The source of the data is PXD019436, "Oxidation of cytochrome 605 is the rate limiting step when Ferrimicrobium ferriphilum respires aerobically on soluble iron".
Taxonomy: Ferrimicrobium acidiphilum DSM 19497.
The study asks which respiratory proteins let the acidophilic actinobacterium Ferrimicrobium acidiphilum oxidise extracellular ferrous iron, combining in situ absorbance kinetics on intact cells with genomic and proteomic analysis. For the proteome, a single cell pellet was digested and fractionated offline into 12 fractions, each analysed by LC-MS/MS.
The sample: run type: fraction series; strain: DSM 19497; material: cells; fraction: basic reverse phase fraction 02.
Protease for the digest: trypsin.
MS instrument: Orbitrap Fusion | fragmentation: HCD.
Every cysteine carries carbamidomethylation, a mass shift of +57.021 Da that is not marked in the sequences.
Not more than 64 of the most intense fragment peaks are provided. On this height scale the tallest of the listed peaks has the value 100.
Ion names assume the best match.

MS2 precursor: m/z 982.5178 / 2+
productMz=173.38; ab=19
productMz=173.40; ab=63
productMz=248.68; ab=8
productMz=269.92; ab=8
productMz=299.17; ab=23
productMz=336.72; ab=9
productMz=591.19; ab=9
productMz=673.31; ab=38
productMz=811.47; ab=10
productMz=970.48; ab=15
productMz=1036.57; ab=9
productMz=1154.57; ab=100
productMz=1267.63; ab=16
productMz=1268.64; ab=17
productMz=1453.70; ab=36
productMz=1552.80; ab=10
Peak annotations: 673.31 -> y6; 970.48 -> y9 +PLS; 1154.57 -> y11 +PS; 1267.63 -> y12 +L; 1453.70 -> y14 +GE; 1552.80 -> y15 +V; 299.17 -> b3 +IGQ; 1268.64 -> y12 isotope
Peptide candidates:
#1 IGQIVGELPSPLSPPSGCR 90%
PTMs: only the fixed ones
Elemental formula: C85H142N24O27S
Theoretical neutral mass: 1963.0197 Da
Precursor mass error: +0.7 ppm
Protein: Glutathione import ATP-binding protein GsiA (gsiA1, A0A0D8FYT6)
Species: Ferrimicrobium acidiphilum
Neutral mass: 1963.021 Da